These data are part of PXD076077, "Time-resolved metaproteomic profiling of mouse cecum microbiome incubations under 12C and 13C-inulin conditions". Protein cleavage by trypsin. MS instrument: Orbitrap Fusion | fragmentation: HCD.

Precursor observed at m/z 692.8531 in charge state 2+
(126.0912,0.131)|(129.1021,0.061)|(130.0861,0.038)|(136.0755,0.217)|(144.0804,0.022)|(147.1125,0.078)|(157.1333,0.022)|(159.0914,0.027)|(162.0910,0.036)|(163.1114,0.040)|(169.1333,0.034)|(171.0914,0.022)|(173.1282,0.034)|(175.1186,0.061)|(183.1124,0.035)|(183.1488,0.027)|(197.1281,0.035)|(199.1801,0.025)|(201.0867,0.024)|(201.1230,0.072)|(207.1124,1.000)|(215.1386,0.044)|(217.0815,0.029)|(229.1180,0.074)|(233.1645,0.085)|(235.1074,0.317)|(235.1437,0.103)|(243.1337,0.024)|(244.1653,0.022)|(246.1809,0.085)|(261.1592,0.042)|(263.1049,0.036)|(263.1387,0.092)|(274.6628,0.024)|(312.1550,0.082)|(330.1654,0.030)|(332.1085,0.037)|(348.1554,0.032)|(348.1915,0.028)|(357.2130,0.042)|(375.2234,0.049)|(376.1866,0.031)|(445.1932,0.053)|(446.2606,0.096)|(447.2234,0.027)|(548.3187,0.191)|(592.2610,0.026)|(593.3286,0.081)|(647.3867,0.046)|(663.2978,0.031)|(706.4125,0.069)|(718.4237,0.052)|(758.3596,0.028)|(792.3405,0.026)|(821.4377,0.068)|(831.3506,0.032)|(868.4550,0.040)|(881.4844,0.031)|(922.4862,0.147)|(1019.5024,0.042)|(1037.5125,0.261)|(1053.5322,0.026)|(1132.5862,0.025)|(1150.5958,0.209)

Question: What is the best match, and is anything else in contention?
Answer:
#1 SFLDTDLFAEVK (confidence 99%)

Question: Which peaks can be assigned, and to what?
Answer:
a2	207.11
b2	235.11
y9	1037.51
y10	1150.60
y8	922.49
y4	446.26
internal FL-CO	233.16
y2	246.18
internal LDT-H2O	312.16
y5	593.33
y1	147.11
internal LD	229.12
internal LD-CO	201.12
y6	706.41
y7	821.44
y1-H2O	129.10
internal LDTD	445.19
y3	375.22
y9-H2O	1019.50
y3-H2O	357.21
internal FL	261.16
y1-NH3	130.09
internal DTD	332.11
internal FAE	348.16
internal FLD	376.19
internal LDT	330.17
internal DT	217.08
b3	348.19
internal DLFA	447.22
y10-H2O	1132.59
internal AE	201.09

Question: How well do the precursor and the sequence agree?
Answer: The calculated m/z is 692.8534, so the error is -0.4 ppm.

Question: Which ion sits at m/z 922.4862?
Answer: The ion at m/z 922.4862 is y8, corresponding to the last 8 residues (TDLFAEVK), charge 1+.

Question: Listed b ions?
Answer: b2 and b3.

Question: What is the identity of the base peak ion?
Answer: Peak at m/z 207.1124, assigned a2: the first 2 residues (SF), charge 1+, minus CO.